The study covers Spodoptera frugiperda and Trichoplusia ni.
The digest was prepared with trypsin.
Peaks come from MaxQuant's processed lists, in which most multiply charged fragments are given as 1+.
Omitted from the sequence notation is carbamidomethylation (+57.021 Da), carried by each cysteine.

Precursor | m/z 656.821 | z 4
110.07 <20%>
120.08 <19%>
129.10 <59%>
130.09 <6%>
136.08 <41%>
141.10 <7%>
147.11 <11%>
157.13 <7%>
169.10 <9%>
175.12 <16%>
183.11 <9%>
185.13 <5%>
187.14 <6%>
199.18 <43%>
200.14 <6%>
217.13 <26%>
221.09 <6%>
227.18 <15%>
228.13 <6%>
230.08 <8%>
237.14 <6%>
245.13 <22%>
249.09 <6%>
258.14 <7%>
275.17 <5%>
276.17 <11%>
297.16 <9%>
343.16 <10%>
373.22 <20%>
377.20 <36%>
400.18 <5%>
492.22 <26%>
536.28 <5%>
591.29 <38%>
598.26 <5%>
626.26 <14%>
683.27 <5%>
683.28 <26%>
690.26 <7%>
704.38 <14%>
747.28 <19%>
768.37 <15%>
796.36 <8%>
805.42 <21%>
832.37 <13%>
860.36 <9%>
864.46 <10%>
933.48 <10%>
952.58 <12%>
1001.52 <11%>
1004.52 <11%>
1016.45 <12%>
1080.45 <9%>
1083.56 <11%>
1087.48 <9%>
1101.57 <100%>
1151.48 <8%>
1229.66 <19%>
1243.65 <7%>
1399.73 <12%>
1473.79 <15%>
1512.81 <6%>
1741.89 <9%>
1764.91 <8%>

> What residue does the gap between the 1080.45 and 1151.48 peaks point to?
Between the peaks lies a gap of 71.03, matching alanine (A), for which the residue mass is 71.04.

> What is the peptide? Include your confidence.
M[Oxidation]EEFHGLYGAPFKPAQTLVDMAR
Reliability: secure, 99%

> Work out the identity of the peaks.
| m/z | ion |
|---|---|
| 175.12 | y1 |
| 377.20 | y3 |
| 492.22 | y4 |
| 591.29 | y5 |
| 704.38 | y6 |
| 805.42 | y7 |
| 933.48 | y8 |
| 1004.52 | y9 |
| 1101.57 | y10 |
| 1229.66 | y11 |
| 1473.79 | y13 |
| 1764.91 | y16 |
| 690.26 | b5 |
| 747.28 | b6 |
| 860.36 | b7 |
| 1080.45 | b9 |
| 1151.48 | b10 |
| 1083.56 | y10-H2O |
| 626.26 | b5-CH4SO |
| 683.28 | b6-CH4SO |
| 796.36 | b7-CH4SO |
| 1016.45 | b9-CH4SO |
| 1087.48 | b10-CH4SO |
| 249.09 | a2 |
| 832.37 | a7 |
| 141.10 | int. AP-CO |
| 169.10 | int. AP |
| 217.13 | int. PF-CO |
| 221.09 | int. YG |
| 245.13 | int. PF |
| 276.17 | int. FK |
| 297.16 | int. PAQ |
| 373.22 | int. PFK |
| 110.07 | imm(H) |
| 120.08 | imm(F) |
| 136.08 | imm(Y) |

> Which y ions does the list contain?
y1, y3, y4, y5, y6, y7, y8, y9, y10, y11, y13 and y16.

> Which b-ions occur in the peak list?
b5, b6, b7, b9 and b10.

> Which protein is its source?
Trifunctional enzyme subunit alpha, mitochondrial (SFRICE_012234, A0A2H1WAM2, Spodoptera frugiperda), residues 1167 to 1189 (shared; other genes: 1).

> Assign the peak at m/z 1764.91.
Assignment for m/z 1764.91: y16, i.e. the last 16 residues (YGAPFKPAQTLVDMAR), charge 1+.